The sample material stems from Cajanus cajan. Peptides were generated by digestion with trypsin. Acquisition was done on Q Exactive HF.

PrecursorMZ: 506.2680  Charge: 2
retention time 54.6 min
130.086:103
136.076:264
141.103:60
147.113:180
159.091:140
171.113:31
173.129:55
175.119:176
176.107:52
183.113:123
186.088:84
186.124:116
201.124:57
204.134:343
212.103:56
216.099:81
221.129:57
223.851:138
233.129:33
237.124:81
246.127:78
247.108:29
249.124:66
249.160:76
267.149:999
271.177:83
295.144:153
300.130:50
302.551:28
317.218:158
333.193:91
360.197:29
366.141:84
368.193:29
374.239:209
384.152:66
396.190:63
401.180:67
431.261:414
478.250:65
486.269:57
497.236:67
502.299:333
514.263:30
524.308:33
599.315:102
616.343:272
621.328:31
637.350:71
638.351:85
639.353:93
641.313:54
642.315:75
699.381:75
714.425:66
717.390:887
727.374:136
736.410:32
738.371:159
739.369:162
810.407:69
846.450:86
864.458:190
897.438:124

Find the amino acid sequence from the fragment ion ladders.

A neutral mass of 1010.521 Da follows from the precursor at m/z 506.2680 with charge 2+.

y series read C-terminus first; origin at water plus a proton (19.018):
y1 147.113: +128.095 = K
y2 204.134: +57.021 = G
y3 317.218: +113.084 = L/I
y4 374.239: +57.021 = G
y5 431.261: +57.022 = G
y6 502.299: +71.038 = A
y7 616.343: +114.044 = N
y8 717.390: +101.047 = T
y9 864.458: +147.068 = F
Step from the last y ion to MH+: 147.07 = F

The b ions, taken from the N-terminus, build up from a proton (1.007):
b2 295.144: +294.137 = tentatively F + F
b3 396.190: +101.046 = T

The match is the peptide FFTNAGGLGK. Its calculated mass is 1010.519 Da. The ladders do not distinguish L from I.

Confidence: 0.99
Peaks accounted for: {"130.086": "y_1-NH3", "147.113": "y_1", "171.113": "internal GL", "186.088": "internal NA", "186.124": "y_2-H2O", "204.134": "y_2", "216.099": "internal TN", "221.129": "internal FT-CO", "249.124": "internal FT", "267.149": "a_2", "295.144": "b_2", "300.130": "internal NAGG", "317.218": "y_3", "368.193": "a_3", "374.239": "y_4", "396.190": "b_3", "431.261": "y_5", "502.299": "y_6", "599.315": "y_7-NH3", "616.343": "y_7", "699.381": "y_8-H2O", "717.390": "y_8", "846.450": "y_9-H2O", "864.458": "y_9"}